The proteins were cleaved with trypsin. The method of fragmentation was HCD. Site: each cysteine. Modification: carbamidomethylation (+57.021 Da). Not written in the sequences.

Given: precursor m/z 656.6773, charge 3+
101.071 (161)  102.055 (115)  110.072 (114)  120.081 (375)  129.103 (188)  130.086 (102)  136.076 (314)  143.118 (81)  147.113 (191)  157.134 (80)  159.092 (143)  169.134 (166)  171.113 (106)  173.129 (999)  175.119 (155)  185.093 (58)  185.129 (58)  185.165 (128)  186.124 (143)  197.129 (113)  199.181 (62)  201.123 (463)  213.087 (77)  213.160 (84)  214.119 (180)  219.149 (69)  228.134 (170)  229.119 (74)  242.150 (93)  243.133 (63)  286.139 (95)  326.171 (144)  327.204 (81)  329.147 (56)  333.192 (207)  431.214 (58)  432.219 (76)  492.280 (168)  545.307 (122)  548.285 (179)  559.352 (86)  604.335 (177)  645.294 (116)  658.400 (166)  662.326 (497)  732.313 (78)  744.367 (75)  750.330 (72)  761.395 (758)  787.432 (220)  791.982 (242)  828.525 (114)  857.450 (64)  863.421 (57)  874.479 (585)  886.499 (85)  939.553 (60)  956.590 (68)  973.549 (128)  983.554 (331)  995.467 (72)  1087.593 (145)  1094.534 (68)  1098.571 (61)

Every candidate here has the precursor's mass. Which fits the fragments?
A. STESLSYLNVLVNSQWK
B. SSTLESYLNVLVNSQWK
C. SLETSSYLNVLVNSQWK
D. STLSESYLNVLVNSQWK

Answer: C (SLETSSYLNVLVNSQWK).

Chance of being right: 99%
Annotation:
ion	m/z
y1 +K	147.11
y2 +W	333.19
y4 +SQ	548.29
y5 +N	662.33
y6 +V	761.40
y7 +L	874.48
y8 +V	973.55
y9 +N	1087.59
b2 +SL	201.12
b4 +ET	431.21
b9	995.47
b10 +V	1094.53
y1-H2O	129.10
y1-NH3	130.09
y5-NH3	645.29
y6-NH3	744.37
y7-NH3	857.45
b7-H2O	750.33
b8-H2O	863.42
a2	173.13
int. VL-CO	185.17
int. NV-CO	186.12
int. VL	213.16
int. NV	214.12
int. LN	228.13
int. LE	243.13
int. LNV	327.20
imm(Q)	101.07
imm(E)	102.06
imm(Y)	136.08
imm(W)	159.09